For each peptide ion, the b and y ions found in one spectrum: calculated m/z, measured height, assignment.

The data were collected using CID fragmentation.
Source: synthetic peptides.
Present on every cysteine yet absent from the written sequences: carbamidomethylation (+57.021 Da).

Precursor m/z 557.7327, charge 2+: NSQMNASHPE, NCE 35
202.082 2 b2
245.113 5 y2
327.646 5 y6²⁺
330.141 6 b3
382.172 13 y3
457.195 11 y8²⁺
461.181 13 b4
469.204 26 y4
484.206 2 b9²⁺
500.711 16 y9²⁺
540.241 100 y5
575.224 12 b5
646.261 4 b6
654.284 19 y6
733.293 5 b7
785.325 18 y7
870.352 7 b8
913.383 6 y8

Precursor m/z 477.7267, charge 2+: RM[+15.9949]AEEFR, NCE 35
175.119 16 y1
304.144 13 b2
322.187 100 y2
326.158 4 y5²⁺
375.181 4 b3
399.676 95 y6²⁺
451.230 18 y3
504.223 11 b4
580.273 7 y4
633.266 75 b5
651.310 27 y5
780.334 9 b6
798.345 9 y6

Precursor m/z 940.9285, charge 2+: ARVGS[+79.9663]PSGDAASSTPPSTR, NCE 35
276.167 1 y2
327.214 4 b3
384.235 4 b4
454.187 13 b9²⁺
460.251 3 y4
545.262 3 y11²⁺
551.234 5 b5
557.304 49 y5
568.740 2 b12²⁺
612.256 2 b13²⁺
617.289 1 y13²⁺
648.286 2 b6
658.352 7 y6
662.780 4 b14²⁺
665.815 2 y14²⁺
711.306 3 b15²⁺
735.319 6 b7
745.384 13 y7
749.315 3 y15²⁺
759.833 7 b16²⁺
777.825 3 y16²⁺
792.340 6 b8
803.349 4 b17²⁺
827.359 10 y17²⁺
832.416 14 y8
853.873 12 b18²⁺
903.453 8 y9
905.410 23 y18²⁺
907.367 50 b9
974.490 65 y10
978.404 4 b10
1049.441 7 b11
1089.517 4 y11
1136.473 3 b12
1146.539 13 y12
1223.505 2 b13
1233.571 2 y13
1324.553 7 b14
1330.623 100 y14
1421.606 1 b15
1554.643 3 y16
1653.712 2 y17
1706.738 1 b18

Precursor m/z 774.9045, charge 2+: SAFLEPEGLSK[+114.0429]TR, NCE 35
276.167 1 y2
306.145 8 b3
419.229 5 b4
501.272 9 y8²⁺
518.305 4 y3
548.271 16 b5
565.794 2 y9²⁺
605.337 11 y4
622.336 6 y10²⁺
645.324 2 b6
687.849 1 b12²⁺
695.870 8 y11²⁺
718.421 4 y5
731.388 2 y12²⁺
831.388 1 b8
904.485 1 y7
944.472 4 b9
1001.537 100 y8
1031.504 2 b10
1130.580 15 y9
1243.664 3 y10
1273.642 1 b11

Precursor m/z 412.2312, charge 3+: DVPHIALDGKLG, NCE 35
187.624 12 y4²⁺
215.103 9 b2
301.679 1 y6²⁺
317.218 1 y3
374.240 4 y4
393.740 1 y8²⁺
489.267 3 y5
510.795 100 y10²⁺
523.785 3 b10²⁺
602.351 1 y6

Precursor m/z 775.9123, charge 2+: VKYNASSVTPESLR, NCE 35
228.171 4 b2
288.203 2 y2
375.235 13 y3
391.234 15 b3
401.227 1 y7²⁺
488.259 11 y9²⁺
504.278 2 y4
505.277 15 b4
523.777 2 y10²⁺
524.277 1 b10²⁺
576.314 17 b5
601.330 91 y5
662.331 4 y12²⁺
663.346 19 b6
688.856 2 b13²⁺
702.378 86 y6
726.378 47 y13²⁺
750.378 13 b7
801.446 37 y7
849.446 32 b8
888.479 55 y8
950.494 34 b9
975.511 100 y9
1046.548 42 y10
1047.547 26 b10
1160.591 51 y11
1176.589 9 b11
1263.622 2 b12
1323.654 86 y12
1376.706 5 b13

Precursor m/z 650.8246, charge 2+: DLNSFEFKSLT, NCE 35
229.118 4 b2
233.150 3 y2
320.182 2 y3
343.161 5 b3
430.193 11 b4
448.277 18 y4
491.237 3 b8²⁺
534.753 11 b9²⁺
536.769 8 y9²⁺
577.262 79 b5
591.295 100 b10²⁺
593.311 4 y10²⁺
595.345 23 y5
706.304 19 b6
724.388 35 y6
853.373 17 b7
871.456 21 y7
958.488 13 y8
981.468 14 b8
1068.500 28 b9
1072.531 11 y9
1181.584 43 b10

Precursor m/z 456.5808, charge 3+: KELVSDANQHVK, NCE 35
147.113 6 y1
186.118 2 b3²⁺
246.181 10 y2
256.153 2 y4²⁺
258.145 4 b2
313.174 8 y5²⁺
336.682 2 b6²⁺
348.693 100 y6²⁺
371.229 21 b3
372.200 12 b7²⁺
383.240 15 y3
406.206 12 y7²⁺
429.222 12 b8²⁺
449.723 12 y8²⁺
470.297 10 b4
493.251 4 b9²⁺
499.257 19 y9²⁺
511.299 12 y4
555.799 38 y10²⁺
557.329 6 b5
561.781 19 b10²⁺
611.315 35 b11²⁺
620.320 67 y11²⁺
625.342 23 y5
672.356 33 b6
696.379 8 y6
743.393 6 b7
811.406 4 y7
898.438 10 y8
997.506 2 y9

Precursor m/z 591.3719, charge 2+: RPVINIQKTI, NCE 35
233.150 7 y2
254.161 1 b2
347.224 2 b6²⁺
353.230 3 b3
361.245 7 y3
411.253 3 b7²⁺
466.314 12 b4
475.301 10 b8²⁺
489.303 4 y4
513.321 2 y9²⁺
525.825 100 b9²⁺
580.357 9 b5
693.441 19 b6
716.430 2 y6
821.499 73 b7
829.514 1 y7
949.594 39 b8
1025.635 3 y9
1050.642 1 b9